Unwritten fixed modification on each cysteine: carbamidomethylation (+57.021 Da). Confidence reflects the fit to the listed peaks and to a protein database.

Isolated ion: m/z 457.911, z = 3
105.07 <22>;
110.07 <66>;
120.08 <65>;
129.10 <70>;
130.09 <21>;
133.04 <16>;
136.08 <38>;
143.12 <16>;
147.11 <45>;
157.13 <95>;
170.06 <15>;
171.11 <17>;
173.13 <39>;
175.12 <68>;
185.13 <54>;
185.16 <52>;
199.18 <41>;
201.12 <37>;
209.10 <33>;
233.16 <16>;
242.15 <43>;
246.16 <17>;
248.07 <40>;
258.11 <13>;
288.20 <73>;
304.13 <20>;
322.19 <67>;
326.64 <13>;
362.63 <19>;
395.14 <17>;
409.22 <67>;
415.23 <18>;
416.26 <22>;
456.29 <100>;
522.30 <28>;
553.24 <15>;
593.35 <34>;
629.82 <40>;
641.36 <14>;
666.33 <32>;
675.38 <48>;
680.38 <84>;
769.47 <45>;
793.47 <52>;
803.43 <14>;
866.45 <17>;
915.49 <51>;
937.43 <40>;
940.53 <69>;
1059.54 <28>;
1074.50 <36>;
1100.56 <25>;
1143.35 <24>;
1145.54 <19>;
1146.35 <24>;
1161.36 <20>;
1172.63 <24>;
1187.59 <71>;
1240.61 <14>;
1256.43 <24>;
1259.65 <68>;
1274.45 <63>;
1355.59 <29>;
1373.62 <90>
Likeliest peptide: LASCFLSHPIAR
Match confidence: secure
Intensity explained: 35%
Bond coverage: 10 of 11
Measured neutral mass: 1370.711 Da
Order taken from the database: P9-I10
Ions assigned: {"y1": 175.12, "y2": 246.16, "y4": 456.29, "y5": 593.35, "y6": 680.38, "y7": 793.47, "y8": 940.53, "y9": 1100.56, "y10": 1187.59, "y11²⁺": 629.82, "b2": 185.13, "a2": 157.13, "SCF internal": 395.14, "immonium H": 110.07, "immonium F": 120.08, "immonium C(cam)": 133.04}

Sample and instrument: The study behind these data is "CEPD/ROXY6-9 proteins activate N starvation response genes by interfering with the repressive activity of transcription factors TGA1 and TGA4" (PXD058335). The sample was obtained from Arabidopsis thaliana. Sample details: strain: Col-0; material: root; treatment: biotin 150 µM, 1 h; extract: streptavidin pull-down of biotinylated proteins. The peptides result from digestion with trypsin. Spectra were acquired on Q Exactive HF. Processing: isotope clusters collapsed and converted to charge 1; other peaks left as measured.